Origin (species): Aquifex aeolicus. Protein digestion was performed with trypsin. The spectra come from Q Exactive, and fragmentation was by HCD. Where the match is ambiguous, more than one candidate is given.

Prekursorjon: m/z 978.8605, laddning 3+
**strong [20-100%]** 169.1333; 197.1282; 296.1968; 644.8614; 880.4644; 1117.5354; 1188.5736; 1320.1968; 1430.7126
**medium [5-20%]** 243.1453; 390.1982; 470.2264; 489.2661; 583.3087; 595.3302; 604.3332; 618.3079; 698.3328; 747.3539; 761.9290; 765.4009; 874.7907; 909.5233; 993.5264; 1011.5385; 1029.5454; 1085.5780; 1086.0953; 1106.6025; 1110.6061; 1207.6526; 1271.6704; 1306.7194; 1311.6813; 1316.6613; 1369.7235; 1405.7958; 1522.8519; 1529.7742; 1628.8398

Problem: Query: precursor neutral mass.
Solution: 2933.560 Da, found by subtracting 1.00728 from the m/z and multiplying the difference by 3.

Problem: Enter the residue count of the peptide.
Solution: 28 residues in total.

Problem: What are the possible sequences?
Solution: {"VPVPDGSLIDLTVVVNKAPSSVEEVNEK": "very strong"}

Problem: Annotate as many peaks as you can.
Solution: y10 (1117.5354); b2 (197.1282); y25²⁺ (1320.1968); a2 (169.1333); y11 (1188.5736); b3 (296.1968); y25³⁺ (880.4644); y13 (1430.7126); b10 (993.5264); y14 (1529.7742); y3 (390.1982); b18²⁺ (909.5233); y25-NH3²⁺ (1311.6813); y26²⁺ (1369.7235); b22-NH3²⁺ (1086.0953); internal-NK (243.1453); b13 (1306.7194); y5 (618.3079); y20²⁺ (1085.5780); internal-PDGSLI (583.3087); y15 (1628.8398); y12 (1316.6613); b14 (1405.7958); b8 (765.4009); y6 (747.3539); b12 (1207.6526); y24²⁺ (1271.6704); internal-PDGSL (470.2264); b11 (1106.6025); y4 (489.2661)